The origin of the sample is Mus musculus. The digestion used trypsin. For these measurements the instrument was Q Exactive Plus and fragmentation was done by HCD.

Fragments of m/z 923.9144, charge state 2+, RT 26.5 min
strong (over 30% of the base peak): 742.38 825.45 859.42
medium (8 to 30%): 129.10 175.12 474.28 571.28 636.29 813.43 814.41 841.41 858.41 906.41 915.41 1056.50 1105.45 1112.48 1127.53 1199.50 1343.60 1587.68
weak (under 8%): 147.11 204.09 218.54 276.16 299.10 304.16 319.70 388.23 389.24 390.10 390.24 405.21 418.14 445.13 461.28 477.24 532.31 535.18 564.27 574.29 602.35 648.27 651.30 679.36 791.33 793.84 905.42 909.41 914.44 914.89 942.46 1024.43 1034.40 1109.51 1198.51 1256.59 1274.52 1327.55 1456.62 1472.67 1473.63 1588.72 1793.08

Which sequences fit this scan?
KMDESEANEAPAGEAAAR
Probability: 99%
Competing matches: nothing close

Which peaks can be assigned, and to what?
175.12: y1
388.23: y4
564.27: y12++
574.29: y6
742.38: y8
791.33: b7
813.43: y9
914.89: precursor-H2O++
915.41: precursor-NH3++
942.46: y10
1034.40: b9
1056.50: y11
1105.45: b10
1109.51: y12-H2O
1127.53: y12
1256.59: y13
1343.60: y14
1472.67: y15
1587.68: y16

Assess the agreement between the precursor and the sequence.
The calculated m/z comes out at 923.9154, for an error of -1.1 ppm.